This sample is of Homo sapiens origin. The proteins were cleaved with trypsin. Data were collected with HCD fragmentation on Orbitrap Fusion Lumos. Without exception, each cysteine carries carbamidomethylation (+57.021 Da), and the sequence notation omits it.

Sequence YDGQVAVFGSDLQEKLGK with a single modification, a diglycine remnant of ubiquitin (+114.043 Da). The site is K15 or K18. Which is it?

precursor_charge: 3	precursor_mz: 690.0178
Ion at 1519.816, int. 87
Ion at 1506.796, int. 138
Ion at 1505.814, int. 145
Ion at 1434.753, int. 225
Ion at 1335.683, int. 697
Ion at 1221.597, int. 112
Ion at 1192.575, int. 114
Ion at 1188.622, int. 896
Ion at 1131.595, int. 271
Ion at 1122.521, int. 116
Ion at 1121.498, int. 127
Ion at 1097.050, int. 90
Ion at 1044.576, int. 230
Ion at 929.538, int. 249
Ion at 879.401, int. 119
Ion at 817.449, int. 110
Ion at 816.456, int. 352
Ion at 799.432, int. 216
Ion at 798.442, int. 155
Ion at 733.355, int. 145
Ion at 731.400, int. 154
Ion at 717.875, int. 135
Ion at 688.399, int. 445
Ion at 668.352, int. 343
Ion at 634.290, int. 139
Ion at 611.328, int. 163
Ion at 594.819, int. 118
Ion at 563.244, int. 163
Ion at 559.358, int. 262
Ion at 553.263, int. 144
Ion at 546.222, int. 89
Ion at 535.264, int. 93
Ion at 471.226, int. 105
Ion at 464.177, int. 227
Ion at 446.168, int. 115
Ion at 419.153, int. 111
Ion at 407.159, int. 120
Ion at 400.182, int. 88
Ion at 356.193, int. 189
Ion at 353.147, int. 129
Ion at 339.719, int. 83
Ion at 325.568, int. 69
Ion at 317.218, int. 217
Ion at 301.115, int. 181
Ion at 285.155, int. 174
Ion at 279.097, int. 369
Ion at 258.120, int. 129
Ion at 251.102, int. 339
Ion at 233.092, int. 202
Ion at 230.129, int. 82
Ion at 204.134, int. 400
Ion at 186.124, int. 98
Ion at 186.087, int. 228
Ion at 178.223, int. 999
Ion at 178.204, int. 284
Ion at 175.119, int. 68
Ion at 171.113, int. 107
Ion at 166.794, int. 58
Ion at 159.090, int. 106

The modification is located at K15, i.e. YDGQVAVFGSDLQEK(+114.04)LGK. ion(s): y2 at 204.134 and y3 at 317.218 | fits: K15 | does not fit: K18.

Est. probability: 0.99
Matched peaks: 171.113 -> VA internal, 186.087 -> GQ internal, 186.124 -> y2-H2O, 204.134 -> y2, 251.102 -> a2, 279.097 -> b2, 285.155 -> GQV internal, 301.115 -> DGQ internal, 317.218 -> y3, 356.193 -> GQVA internal, 400.182 -> DGQV internal, 446.168 -> b4-H2O, 464.177 -> b4, 546.222 -> b5-NH3, 559.358 -> y4, 563.244 -> b5, 594.819 -> y10^2+, 634.290 -> b6, 668.352 -> y11^2+, 688.399 -> y5, 717.875 -> y12^2+, 733.355 -> b7, 798.442 -> y6-H2O, 799.432 -> y6-NH3, 816.456 -> y6, 929.538 -> y7, 1044.576 -> y8, 1121.498 -> b11-H2O, 1131.595 -> y9, 1188.622 -> y10, 1335.683 -> y11, 1434.753 -> y12, 1505.814 -> y13